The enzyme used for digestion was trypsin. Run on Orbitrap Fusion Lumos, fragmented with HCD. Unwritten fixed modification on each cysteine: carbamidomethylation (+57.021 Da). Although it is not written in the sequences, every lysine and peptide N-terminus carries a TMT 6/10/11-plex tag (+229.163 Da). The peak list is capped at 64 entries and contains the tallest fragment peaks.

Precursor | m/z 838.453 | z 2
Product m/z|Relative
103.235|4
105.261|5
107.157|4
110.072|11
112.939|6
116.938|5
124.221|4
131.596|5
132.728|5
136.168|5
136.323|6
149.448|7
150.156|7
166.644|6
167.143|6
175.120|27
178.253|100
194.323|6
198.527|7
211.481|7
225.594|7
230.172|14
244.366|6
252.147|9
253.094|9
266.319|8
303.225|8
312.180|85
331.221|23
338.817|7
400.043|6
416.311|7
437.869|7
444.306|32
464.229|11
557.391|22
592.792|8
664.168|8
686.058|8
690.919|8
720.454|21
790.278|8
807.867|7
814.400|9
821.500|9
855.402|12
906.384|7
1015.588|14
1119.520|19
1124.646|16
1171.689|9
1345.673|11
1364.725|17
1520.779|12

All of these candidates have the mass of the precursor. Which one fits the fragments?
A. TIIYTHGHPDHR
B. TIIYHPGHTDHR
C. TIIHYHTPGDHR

Option A, TIIYTHGHPDHR. b and y ions with a match: 12 for A, 9 for B and 8 for C.

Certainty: 0.99
Matched peaks: 312.180 is y2; 444.306 is b2; 175.120 is y1; 331.221 is b1; 557.391 is b3; 720.454 is b4; 1119.520 is y9; 1364.725 is b10; 1015.588 is b7; 230.172 is cleaved tag; 855.402 is y7; 110.072 is imm(H); 1345.673 is y11; 253.094 is internal DH; 821.500 is b5; 303.225 is a1; 416.311 is a2